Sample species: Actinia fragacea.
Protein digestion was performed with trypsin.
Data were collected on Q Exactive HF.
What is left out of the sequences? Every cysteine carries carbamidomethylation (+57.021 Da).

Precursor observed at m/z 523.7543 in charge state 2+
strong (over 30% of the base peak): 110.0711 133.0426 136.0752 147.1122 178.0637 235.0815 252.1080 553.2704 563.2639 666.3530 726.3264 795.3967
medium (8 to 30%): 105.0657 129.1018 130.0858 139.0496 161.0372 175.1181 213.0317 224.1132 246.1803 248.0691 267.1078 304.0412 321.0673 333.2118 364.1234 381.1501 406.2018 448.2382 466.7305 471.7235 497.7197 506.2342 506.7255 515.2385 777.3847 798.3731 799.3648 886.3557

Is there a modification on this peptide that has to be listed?
No reportable modification.

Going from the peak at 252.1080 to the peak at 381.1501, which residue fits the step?
The residue matching the gap of 129.0421 is glutamate (E), residue mass 129.0426.

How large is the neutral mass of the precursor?
Subtract 1.00728 from the m/z and multiply the result by 2: 1045.494 Da.

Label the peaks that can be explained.
y1 +R at 175.1181, y4 +SGS at 406.2018, y5 +F at 553.2704, y6 +L at 666.3530, y7 +E at 795.3967, y8++ +H at 466.7305, b2 +NH at 252.1080, b3 +E at 381.1501, y7-H2O at 777.3847, b2-NH3 at 235.0815, b3-NH3 at 364.1234, a2 at 224.1132, precursor-NH3++ at 515.2385, internal HE at 267.1078, imm H at 110.0711

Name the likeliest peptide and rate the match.
NHELFSGSR
How sure: almost certain, 99%
Not ruled out: none